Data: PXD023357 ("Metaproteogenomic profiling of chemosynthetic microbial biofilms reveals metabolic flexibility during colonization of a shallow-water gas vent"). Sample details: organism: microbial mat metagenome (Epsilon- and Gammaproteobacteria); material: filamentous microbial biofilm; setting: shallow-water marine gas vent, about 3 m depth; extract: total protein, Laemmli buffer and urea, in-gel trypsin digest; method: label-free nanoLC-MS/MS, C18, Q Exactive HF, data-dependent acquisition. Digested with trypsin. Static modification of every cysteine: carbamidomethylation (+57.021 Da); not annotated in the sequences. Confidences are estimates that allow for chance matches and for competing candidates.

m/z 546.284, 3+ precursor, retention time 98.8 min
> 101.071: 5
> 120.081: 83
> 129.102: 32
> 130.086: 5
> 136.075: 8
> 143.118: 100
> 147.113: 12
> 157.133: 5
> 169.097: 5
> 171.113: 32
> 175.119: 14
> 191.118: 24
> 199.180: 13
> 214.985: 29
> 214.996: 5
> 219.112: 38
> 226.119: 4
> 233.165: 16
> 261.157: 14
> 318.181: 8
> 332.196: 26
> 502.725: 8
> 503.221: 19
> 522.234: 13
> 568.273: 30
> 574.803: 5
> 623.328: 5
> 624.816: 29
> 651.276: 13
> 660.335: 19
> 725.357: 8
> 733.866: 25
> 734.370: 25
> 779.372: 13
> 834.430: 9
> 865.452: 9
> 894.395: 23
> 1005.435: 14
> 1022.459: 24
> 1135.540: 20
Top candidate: AVFALLQDKECTNK
Confidence: 0.99
Competing matches: none
Modifications: only the fixed ones
Formula: C71H117N19O23S
Calculated mass: 1635.8290 Da
Explained intensity: 84%
Backbone bonds with an ion: 11 of 13
Neutral mass: 1635.830 Da
Fragment annotation: 147.113 y1, 261.157 y2, 522.234 y4, 651.276 y5, 779.372 y6, 894.395 y7, 1022.459 y8, 1135.540 y9, 568.273 y9(2+), 624.816 y10(2+), 660.335 y11(2+), 733.866 y12(2+), 171.113 b2, 318.181 b3, 129.102 y1-H2O, 130.086 y1-NH3, 1005.435 y8-NH3, 502.725 y8-H2O(2+), 503.221 y8-NH3(2+), 725.357 y12-NH3(2+), 143.118 a2, 191.118 internal FA-CO, 219.112 internal FA, 332.196 internal FAL, 101.071 imm(Q), 120.081 imm(F), 734.370 y12(2+) 13C